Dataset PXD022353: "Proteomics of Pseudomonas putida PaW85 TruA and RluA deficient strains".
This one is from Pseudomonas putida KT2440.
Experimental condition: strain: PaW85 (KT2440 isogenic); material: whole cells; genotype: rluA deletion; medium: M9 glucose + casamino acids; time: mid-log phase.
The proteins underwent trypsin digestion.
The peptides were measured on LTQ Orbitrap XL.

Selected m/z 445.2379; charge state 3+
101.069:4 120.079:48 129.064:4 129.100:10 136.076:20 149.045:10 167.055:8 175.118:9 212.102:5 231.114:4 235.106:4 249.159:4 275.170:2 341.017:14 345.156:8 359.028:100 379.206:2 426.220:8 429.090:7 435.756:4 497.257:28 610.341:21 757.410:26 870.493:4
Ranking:
* AGTAYLFLANHR (0.99)
Elemental formula: C61H92N18O16 | Precursor mass error: -1.5 ppm | Explained intensity: 52% | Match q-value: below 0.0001 | Protein match: Phospholipid/glycerol acyltransferase domain-containing protein (PP_0756, Q88PU2) | Position in protein: 133-144 | Species: Pseudomonas putida | Neutral mass: 1332.692 Da
Fragment matches:
a2: 101.07
F immonium: 120.08
b2: 129.06
Y immonium: 136.08
y1: 175.12
b3-18: 212.10
internal AY: 235.11
y6^2: 379.21
y3: 426.22
y4: 497.26
y5: 610.34
y6: 757.41
y7: 870.49